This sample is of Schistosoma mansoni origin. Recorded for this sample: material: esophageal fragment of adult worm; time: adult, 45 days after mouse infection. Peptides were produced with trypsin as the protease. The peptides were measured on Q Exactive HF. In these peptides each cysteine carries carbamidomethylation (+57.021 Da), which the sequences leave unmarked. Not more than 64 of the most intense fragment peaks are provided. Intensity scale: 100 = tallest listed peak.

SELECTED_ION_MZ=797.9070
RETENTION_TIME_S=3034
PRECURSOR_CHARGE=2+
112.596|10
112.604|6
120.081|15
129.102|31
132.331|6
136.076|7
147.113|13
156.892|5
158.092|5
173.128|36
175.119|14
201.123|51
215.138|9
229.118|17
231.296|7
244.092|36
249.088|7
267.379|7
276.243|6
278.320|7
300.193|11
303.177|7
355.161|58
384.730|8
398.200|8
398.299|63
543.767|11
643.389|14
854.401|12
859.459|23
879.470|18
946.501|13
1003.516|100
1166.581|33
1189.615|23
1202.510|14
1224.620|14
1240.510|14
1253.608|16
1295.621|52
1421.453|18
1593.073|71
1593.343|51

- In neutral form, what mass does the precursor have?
  Taking the proton mass 1.00728 off the m/z and then multiplying by 2 gives 1593.799 Da.

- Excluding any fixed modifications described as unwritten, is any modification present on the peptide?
  Nope.

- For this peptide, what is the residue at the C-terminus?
  R, that is, arginine.

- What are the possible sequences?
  {"SLVEYGSSENLIQR": 0.99}

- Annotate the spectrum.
  136.076 = immonium Y | 158.092 = y1-17 | 173.128 = a2 | 175.119 = y1 | 201.123 = b2 | 300.193 = b3 | 303.177 = y2 | 643.389 = y5 | 859.459 = y7 | 946.501 = y8 | 1003.516 = y9 | 1166.581 = y10 | 1295.621 = y11

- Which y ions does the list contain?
  y1, y2, y5, y7, y8, y9, y10 and y11.